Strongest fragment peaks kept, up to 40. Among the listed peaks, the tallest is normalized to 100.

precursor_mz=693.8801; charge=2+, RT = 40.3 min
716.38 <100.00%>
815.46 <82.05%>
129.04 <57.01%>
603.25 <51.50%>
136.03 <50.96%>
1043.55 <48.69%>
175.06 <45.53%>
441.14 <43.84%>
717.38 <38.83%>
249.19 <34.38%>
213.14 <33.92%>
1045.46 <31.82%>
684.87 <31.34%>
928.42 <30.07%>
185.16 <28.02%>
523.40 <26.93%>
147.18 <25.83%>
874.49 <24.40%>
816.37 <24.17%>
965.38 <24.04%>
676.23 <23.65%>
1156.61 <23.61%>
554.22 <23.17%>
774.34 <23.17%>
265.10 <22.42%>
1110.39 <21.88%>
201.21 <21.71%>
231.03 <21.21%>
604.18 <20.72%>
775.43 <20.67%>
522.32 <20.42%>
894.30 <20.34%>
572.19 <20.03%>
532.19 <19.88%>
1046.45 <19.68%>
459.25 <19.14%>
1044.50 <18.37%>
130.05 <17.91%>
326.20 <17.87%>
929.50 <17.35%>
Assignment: ETLDIVLANKDR
Chance of being right: 50%
Not ruled out: ETLDLVLANKDR (prob. 50%)
The I/L forms fit the peaks equally well.
Observed mass: 1385.746 Da
Ion assignments (best match):
y1 175.06
b2 231.03
b3-H2O 326.20
b4-H2O 441.14
b4 459.25
y9++ 522.32
y4 532.19
b5-H2O 554.22
b5 572.19
y5 603.25
y5 iso1 604.18
parent-H2O++ 684.87
y6 716.38
y6 iso1 717.38
y7 815.46
y7 iso1 816.37
y8 928.42
y8 iso1 929.50
y9 1043.55
y9 iso1 1044.50
y10 1156.61

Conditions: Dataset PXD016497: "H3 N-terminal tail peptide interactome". Sample organism: Xenopus laevis. The protein sample was treated with trypsin for digestion. Fragmentation by HCD; spectra measured on Orbitrap Fusion. Fragment m/z values are accurate only to about 0.5.